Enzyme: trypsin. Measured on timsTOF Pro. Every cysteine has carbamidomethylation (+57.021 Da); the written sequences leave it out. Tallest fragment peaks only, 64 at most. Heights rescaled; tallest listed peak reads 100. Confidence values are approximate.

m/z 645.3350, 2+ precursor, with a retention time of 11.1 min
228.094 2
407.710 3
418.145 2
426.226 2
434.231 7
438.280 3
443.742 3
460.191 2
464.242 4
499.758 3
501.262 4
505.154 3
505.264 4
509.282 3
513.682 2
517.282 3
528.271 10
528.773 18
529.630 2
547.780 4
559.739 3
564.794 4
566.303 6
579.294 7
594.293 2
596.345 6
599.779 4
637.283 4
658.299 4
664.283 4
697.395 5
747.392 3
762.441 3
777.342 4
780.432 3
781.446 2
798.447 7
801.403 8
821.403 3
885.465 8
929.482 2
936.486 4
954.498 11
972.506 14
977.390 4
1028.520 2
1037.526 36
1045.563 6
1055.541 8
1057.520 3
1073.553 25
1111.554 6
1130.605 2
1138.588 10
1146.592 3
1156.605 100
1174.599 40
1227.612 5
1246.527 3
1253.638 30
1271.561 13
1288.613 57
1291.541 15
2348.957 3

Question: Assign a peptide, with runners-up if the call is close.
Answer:
  RPLASATTSSTTP, almost certain

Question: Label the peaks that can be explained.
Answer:
ion	m/z
b4	438.280
b6	596.345
b7	697.395
b8	798.447
b10	972.506
b11	1073.553
b12	1174.599
b8-H2O	780.432
b9-H2O 2+	434.231
b10-H2O	954.498
b11-H2O	1055.541
b11-H2O 2+	528.271
b12-NH3 2+	579.294
a11	1045.563

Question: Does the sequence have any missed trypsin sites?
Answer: Zero.

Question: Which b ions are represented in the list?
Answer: b4, b6, b7, b8, b10, b11 and b12.